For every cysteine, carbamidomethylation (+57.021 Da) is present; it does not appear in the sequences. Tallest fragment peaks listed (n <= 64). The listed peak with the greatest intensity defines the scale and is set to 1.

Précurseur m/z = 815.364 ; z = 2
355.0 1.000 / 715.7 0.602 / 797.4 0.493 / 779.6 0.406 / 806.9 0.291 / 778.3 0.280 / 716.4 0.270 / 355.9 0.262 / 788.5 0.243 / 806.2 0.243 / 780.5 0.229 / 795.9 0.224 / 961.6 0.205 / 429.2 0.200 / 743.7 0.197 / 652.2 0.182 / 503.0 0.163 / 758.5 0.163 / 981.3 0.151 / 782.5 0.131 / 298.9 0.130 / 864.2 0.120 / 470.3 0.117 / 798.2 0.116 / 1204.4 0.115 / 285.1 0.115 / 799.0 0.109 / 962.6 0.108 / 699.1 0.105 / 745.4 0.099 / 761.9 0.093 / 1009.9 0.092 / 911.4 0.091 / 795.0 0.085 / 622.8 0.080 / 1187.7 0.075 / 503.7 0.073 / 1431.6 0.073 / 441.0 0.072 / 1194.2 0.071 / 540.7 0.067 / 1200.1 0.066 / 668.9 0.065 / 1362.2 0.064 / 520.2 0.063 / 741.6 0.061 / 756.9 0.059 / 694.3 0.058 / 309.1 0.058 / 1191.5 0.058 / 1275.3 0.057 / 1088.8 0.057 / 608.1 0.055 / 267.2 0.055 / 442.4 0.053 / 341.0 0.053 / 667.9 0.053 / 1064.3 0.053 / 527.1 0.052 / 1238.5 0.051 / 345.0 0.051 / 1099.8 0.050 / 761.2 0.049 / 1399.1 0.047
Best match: QAPENEPMTQDNQK [90%]
Modified residues: none
Calculated mass: 1628.7100 Da
Intensity explained: 19%
Bond coverage: 4 of 13
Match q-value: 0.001
Ions assigned: 652.2 = b6-NH3+, 715.7 = y12++, 806.2 = p-H2O++, 864.2 = y7+, 961.6 = y8+, 962.6 = y8+ isotope, 981.3 = b9-NH3+, 1204.4 = y10+

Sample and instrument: The analysed material came from Ceratopteris richardii. The sample: run type: fraction series; material: frond extract; extract: native extract, size exclusion chromatography. Proteins were cut into peptides with trypsin. Data acquired on Orbitrap Fusion. MS2 resolution: low (0.5 m/z tolerance).